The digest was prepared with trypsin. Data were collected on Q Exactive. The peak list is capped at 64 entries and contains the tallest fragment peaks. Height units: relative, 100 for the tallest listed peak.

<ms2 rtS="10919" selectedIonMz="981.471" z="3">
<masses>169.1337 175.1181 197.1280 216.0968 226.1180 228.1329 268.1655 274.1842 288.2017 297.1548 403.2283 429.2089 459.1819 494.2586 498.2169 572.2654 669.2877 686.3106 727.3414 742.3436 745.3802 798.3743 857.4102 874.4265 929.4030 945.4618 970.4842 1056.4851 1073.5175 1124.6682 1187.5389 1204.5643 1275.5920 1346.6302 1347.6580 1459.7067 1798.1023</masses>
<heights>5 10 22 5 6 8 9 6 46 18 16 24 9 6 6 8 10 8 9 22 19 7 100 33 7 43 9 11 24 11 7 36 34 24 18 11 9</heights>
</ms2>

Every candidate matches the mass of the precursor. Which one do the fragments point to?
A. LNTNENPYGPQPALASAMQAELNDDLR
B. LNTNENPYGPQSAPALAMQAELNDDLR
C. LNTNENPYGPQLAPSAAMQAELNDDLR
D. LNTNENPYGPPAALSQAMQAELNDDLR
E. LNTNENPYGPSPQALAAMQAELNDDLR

E, i.e. LNTNENPYGPSPQALAAMQAELNDDLR.

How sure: 99%
Assigned peaks:
- 175.1181: y_1
- 216.0968: int NT
- 226.1180: int PQ
- 228.1329: b_2
- 288.2017: y_2
- 297.1548: int PQA
- 403.2283: y_3
- 459.1819: int NTNE
- 572.2654: b_5
- 669.2877: b_6-NH3
- 686.3106: b_6
- 745.3802: y_6
- 874.4265: y_7
- 929.4030: b_8-NH3
- 945.4618: y_8
- 970.4842: y_18++
- 1056.4851: y_9-NH3
- 1073.5175: y_9
- 1187.5389: b_11
- 1204.5643: y_10
- 1275.5920: y_11
- 1346.6302: y_12
- 1459.7067: y_13